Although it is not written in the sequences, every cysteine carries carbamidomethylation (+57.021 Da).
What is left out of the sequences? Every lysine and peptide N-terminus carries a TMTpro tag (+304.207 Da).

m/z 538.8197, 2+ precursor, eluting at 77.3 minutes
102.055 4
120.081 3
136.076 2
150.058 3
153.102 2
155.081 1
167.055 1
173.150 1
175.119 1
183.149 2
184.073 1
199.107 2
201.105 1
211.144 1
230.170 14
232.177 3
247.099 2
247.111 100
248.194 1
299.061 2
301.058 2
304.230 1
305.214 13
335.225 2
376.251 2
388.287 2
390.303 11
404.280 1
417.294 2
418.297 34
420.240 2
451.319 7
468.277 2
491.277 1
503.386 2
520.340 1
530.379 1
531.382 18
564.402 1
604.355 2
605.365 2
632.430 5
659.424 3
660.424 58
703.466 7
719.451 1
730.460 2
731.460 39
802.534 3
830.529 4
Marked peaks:
150.06,y1
247.11,y2
418.30,b1
531.38,b2
660.42,b3
731.46,b4
830.53,b5
390.30,a1
503.39,a2
632.43,a3
703.47,a4
802.53,a5
102.06,Imm-E
305.21,intact tag
Peptide matches:
  LIEAVPM	0.95
Modifications: only the fixed ones
Calculated monoisotopic mass: 1075.6272 Da
Precursor mass error: -2.2 ppm
Bonds covered: 6 of 6
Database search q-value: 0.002
Species: Arabidopsis thaliana
Measured neutral mass: 1075.625 Da
Order not fixed by the main ion series: none

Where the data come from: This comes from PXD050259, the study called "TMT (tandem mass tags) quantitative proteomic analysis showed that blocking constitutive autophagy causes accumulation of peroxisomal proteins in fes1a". The origin of the sample is Arabidopsis thaliana. Conditions of this sample: material: seedlings; medium: MS solid medium. Proteins were digested with trypsin. Run on Q Exactive HF, fragmented with HCD.